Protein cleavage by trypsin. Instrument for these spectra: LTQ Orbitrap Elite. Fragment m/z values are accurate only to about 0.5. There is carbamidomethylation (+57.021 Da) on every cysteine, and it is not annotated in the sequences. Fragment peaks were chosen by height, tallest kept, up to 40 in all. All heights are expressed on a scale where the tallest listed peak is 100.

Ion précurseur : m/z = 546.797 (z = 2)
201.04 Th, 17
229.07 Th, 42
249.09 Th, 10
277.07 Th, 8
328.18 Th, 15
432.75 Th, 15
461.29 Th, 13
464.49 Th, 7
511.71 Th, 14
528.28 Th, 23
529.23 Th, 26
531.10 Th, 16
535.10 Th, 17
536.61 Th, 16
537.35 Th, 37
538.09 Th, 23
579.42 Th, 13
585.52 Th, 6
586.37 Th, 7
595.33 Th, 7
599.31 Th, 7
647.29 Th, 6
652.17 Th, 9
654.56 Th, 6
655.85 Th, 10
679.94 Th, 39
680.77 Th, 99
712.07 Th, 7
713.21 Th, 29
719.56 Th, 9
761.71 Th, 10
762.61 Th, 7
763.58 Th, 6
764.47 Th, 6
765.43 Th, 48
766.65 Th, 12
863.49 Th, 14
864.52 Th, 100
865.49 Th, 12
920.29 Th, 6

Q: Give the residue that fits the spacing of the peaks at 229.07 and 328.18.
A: That is a gap of 99.11, so it matches valine (V) (residue mass 99.07).

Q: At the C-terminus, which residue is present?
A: That is lysine (K).

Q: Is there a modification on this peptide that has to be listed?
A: Affirmative: a SILAC label on K9.

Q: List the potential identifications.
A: VEVWDVVDK[Label:2H(4)] - secure

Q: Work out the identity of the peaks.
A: 864.52 is y7+, 765.43 is y6+, 229.07 is b2+, 537.35 is p-H2O++, 201.04 is a2+, 432.75 is y7++, 328.18 is b3+, 579.42 is y5+, 865.49 is y7+ isotope, 249.09 is y2-NH3+, 464.49 is y4+

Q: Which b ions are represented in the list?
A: b2 and b3.

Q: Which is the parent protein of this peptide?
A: Rab-like protein 6 (RABL6, Q3YEC7), residues 96 to 104.

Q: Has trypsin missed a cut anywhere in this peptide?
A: None were missed.

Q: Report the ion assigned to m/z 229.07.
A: m/z 229.07 = b2+; the first 2 residues (VE), charge 1+.